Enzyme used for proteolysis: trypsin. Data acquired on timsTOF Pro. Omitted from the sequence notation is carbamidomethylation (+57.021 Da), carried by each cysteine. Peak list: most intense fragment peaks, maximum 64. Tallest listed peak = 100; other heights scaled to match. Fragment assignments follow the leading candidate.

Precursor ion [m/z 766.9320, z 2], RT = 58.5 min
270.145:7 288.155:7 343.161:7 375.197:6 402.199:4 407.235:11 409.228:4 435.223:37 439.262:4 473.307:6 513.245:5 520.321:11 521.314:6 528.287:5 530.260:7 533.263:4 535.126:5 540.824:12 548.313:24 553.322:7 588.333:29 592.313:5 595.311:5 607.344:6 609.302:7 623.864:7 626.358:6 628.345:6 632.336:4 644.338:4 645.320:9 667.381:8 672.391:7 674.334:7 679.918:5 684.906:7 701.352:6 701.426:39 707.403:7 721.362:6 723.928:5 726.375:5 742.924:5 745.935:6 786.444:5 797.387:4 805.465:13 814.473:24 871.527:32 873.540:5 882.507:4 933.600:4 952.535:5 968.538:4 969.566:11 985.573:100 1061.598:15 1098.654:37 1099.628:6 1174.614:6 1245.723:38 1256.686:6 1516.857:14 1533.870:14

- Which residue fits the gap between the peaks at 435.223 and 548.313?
  A difference of 113.090 is observed; it matches leucine or isoleucine (L/I), residue mass 113.084.

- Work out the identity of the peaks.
  985.573  y(9)
701.426  y(6)
1245.723  y(11)
435.223  b(4)
1098.654  y(10)
871.527  y(8)
588.333  y(5)
548.313  b(5)
540.824  y(10)-H2O++
645.320  b(6)-NH3
288.155  b(3)
270.145  b(3)-H2O
343.161  internal LDN
473.307  y(4)
701.352  b(7)-H2O
1174.614  b(11)
679.918  y(12)++
644.338  b(6)-H2O
968.538  y(9)-NH3

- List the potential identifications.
  SSIFINGILDNLVK
Conf.: 0.90

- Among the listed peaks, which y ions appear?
  y4, y5, y6, y8, y9, y10, y11 and y12.